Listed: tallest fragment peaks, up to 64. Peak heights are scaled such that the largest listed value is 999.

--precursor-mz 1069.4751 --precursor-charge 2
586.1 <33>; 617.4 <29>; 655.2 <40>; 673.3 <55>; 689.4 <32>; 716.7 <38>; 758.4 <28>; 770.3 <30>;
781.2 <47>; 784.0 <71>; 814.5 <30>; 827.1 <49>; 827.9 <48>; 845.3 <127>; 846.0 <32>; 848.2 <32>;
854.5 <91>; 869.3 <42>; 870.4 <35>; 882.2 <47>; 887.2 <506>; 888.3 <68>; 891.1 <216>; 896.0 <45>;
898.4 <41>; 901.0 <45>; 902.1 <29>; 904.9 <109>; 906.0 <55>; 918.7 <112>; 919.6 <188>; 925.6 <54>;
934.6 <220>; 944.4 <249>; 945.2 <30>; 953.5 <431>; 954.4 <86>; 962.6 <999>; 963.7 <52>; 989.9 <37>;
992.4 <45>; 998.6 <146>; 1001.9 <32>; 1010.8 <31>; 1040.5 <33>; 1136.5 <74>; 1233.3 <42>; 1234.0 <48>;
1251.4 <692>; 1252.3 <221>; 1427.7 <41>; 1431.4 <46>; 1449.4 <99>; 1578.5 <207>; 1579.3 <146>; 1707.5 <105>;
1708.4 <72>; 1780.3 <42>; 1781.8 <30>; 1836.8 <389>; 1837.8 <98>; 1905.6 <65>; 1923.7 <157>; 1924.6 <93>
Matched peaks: 887.2 = y8, 891.1 = y16(2+), 934.6 = y17(2+), 998.6 = y18(2+), 992.4 = b9, 1136.5 = b11, 1251.4 = b12, 1449.4 = b14, 1578.5 = b15, 1707.5 = b16, 854.5 = b16(2+), 1836.8 = b17, 918.7 = b17(2+), 1923.7 = b18, 962.6 = b18(2+), 869.3 = y8-H2O, 1431.4 = b14-H2O, 845.3 = b16-H2O(2+), 1905.6 = b18-H2O, 953.5 = b18-H2O(2+), 1252.3 = b12 isotope, 1579.3 = b15 isotope, 1708.4 = b16 isotope, 1837.8 = b17 isotope, 1924.6 = b18 isotope
Candidate peptides:
  AAQSPQQH(cam)SSGDPTEEESPV (70%)

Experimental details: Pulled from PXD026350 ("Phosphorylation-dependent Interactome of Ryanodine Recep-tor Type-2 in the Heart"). The sample comes from Mus musculus. Recorded for this sample: material: heart ventricle lysate. Proteolytic enzyme: trypsin. Spectra from LTQ Orbitrap Discovery, fragmentation method CID. Fragment tolerance: 0.5 m/z.